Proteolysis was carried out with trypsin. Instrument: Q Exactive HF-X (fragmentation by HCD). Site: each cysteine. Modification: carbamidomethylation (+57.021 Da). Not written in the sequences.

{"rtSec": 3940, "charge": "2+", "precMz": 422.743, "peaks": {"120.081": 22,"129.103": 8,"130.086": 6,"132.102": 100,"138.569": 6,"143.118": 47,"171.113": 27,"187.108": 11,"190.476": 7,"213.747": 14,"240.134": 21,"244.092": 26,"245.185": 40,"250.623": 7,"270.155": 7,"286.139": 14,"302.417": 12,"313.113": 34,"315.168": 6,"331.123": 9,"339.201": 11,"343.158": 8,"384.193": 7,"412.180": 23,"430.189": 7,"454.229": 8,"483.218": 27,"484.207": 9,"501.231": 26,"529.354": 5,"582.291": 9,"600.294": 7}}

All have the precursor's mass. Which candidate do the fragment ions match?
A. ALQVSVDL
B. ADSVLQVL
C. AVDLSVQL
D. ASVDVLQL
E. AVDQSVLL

E = AVDQSVLL. How many b and y ions match? 1 for A, 1 for B, 3 for C, 1 for D and 6 for E.

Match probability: 98%
Annotated peaks: y1 (132.102), y2 (245.185), b2 (171.113), b3 (286.139), b5 (501.231), b6 (600.294), b5-H2O (483.218), b5-NH3 (484.207), b6-H2O (582.291), a2 (143.118), int SV (187.108), int DQ (244.092), int DQS-H2O (313.113), int QSV (315.168), int DQS (331.123), int VDQ (343.158), int VDQS (430.189)